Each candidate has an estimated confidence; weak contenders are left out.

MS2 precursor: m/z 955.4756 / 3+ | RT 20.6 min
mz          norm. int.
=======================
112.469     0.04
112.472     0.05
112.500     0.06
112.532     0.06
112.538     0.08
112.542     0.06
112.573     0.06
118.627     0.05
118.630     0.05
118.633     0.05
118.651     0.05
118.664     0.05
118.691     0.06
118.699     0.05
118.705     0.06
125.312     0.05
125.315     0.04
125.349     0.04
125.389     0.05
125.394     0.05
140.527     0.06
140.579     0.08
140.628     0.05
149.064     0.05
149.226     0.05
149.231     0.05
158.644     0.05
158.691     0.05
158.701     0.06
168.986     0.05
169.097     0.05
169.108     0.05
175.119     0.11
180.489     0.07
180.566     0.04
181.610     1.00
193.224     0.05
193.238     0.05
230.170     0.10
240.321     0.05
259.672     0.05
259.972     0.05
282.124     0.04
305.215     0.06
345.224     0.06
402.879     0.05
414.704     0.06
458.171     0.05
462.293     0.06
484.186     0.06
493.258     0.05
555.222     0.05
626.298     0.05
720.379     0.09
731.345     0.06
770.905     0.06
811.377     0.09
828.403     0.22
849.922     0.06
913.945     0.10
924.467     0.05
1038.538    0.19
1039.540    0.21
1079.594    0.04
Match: [TMTpro]-AK[TMTpro]DEEEEEEEPLPPC[Carbamidomethyl]EAVR - 90%
Formula: C109[13C]14H196N26[15N]4O45S | Share of listed intensity explained: 30% | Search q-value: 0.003 | Protein match: RUN domain-containing protein 1 (RUNDC1, Q96C34) | Protein positions: 21-39 | Species: Homo sapiens | Precursor neutral mass: 2863.405 Da | Residues whose order the peaks leave open: A1-D3, P11-L12, P14-E16, A17-V18
Assigned peaks: {"y7": 828.403, "y9 isotope": 1039.540, "y9": 1038.538, "y1": 175.119, "b10++": 913.945, "b7++": 720.379, "y7-NH3": 811.377, "y3": 345.224, "y7++": 414.704, "internal PPC[Carbamidomethyl]E": 484.186, "b3++": 462.293, "cleaved tag": 305.215, "y6": 731.345, "internal PC[Carbamidomethyl]EA": 458.171, "internal PPC[Carbamidomethyl]EA": 555.222, "y8-NH3": 924.467}

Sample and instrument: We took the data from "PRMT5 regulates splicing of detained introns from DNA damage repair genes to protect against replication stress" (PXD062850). Sample: Homo sapiens. Experimental condition: material: Merkel cell carcinoma cells. The protease used was trypsin. MS/MS on Orbitrap Eclipse, fragmentation by HCD.